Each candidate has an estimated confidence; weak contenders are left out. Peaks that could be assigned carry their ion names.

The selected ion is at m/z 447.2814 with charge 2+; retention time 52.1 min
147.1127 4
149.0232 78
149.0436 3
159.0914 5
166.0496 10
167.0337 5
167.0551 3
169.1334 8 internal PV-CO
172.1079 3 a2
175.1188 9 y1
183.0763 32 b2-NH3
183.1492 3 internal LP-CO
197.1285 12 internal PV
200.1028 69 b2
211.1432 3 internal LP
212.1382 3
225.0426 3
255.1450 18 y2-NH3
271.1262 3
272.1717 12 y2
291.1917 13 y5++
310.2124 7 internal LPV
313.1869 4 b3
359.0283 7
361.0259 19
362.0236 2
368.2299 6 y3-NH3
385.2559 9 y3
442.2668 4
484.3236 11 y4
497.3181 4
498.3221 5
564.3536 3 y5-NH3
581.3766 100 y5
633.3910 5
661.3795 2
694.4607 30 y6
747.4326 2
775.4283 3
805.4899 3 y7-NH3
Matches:
#1 AQLPVLPR 0.99
PTMs: none; Formula: C41H72N12O10; Monoisotopic mass: 892.5494 Da; Intensity explained: 68%; Protein match: Fumarylacetoacetate hydrolase domain containing 2A (FAHD2A, A0A5F5PJB5); Neutral mass: 892.548 Da; Residues whose order the peaks leave open: A1-Q2

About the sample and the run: Sampled organism(s): Equus caballus. Digestion protease: trypsin. The method of fragmentation was HCD.